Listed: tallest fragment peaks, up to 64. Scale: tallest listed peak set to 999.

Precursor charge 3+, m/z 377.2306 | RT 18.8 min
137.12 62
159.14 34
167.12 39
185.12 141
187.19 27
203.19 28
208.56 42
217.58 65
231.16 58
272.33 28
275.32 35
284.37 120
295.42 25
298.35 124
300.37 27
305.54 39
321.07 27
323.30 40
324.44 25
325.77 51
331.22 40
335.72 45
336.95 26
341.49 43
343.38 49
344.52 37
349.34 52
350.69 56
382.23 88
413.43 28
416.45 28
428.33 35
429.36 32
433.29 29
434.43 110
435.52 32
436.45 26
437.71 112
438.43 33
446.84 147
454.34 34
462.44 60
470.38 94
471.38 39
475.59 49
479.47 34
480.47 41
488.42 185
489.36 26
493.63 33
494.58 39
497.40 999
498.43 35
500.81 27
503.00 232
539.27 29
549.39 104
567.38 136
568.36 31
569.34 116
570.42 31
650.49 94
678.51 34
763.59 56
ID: K[+8.0142]TEITDK[+8.0142]LR[+10.0083]
Confidence in the match: 0.99
Mods: a heavy SILAC label on K1, a heavy SILAC label on K7 and a heavy SILAC label on R9; Molecular formula: C29[13C]18H86N6[15N]8O16; Calculated monoisotopic mass: 1128.6713 Da; Bond coverage: 8 of 8; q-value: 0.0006; From protein: RuvB-like 1 (Ruvbl1, P60122); Protein positions: 268-276; Protein's organism: Mus musculus; Neutral mass: 1128.670 Da; Order taken from the database: none
Fragment ions:
y1+: 185.12
y2+: 298.35
y3+: 434.43
y4+: 549.39
y4++: 275.32
y5+: 650.49
y5++: 325.77
y6+: 763.59
y6++: 382.23
y7++: 446.84
y8++: 497.40
b4+: 480.47
y8-H2O++: 488.42
y3+ 13C: 435.52

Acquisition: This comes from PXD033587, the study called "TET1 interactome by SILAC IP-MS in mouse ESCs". Material from Mus musculus was analysed. Experimental condition: material: embryonic stem cells; silac mix: empty vector IP (light) vs Tet1 FLAG IP (heavy). The proteins were cleaved with trypsin. Instrument: LTQ Orbitrap Velos (fragmentation by CID). MS2 resolution: low (0.5 m/z tolerance).